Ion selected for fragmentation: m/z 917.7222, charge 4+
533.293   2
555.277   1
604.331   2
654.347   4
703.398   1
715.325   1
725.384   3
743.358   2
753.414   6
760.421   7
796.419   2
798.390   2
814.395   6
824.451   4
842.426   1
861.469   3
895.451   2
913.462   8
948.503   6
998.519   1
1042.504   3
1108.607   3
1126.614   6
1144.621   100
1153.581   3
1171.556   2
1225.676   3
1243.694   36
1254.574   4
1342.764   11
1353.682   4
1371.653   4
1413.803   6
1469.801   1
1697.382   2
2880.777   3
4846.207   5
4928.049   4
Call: AGEAKEEVVEETVEEAAPVSEAAVVPVSTGVAGETVK (strong)
PTMs: none
Theoretical neutral mass: 3666.8364 Da
Precursor mass error: +6.4 ppm
Cleavages seen: 16 of 36
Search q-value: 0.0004
Species: Clostridioides difficile
Observed mass: 3666.860 Da
Order not fixed by the main ion series: A1-E7, T12-V13, E14-A22, P26-V27, G33-K37
Matched peaks:
y5	533.293
internal-PVSEAA	555.277
y6	604.331
y7	703.398
b7	715.325
y8	760.421
b8	814.395
y9	861.469
b9-H2O	895.451
b9	913.462
y10	948.503
b10	1042.504
y12-H2O	1126.614
y12	1144.621
b11	1171.556
y13-H2O	1225.676
y13	1243.694
b12-H2O	1254.574
y14	1342.764
b13	1371.653
y15	1413.803

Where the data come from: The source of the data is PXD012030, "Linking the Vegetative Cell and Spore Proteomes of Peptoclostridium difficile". The sample comes from Clostridioides difficile 630. The study compares the proteomes of Peptoclostridium difficile vegetative cells and spores. 15N-labelled vegetative cells are mixed with unlabelled spores for relative quantification of proteins shared or specific to each cell form. Recorded for this sample: strain: 630; method: 15N metabolic labelling; ZIC-HILIC fractionation; nanoLC FT-ICR MS/MS. Peptides were generated by digestion with trypsin.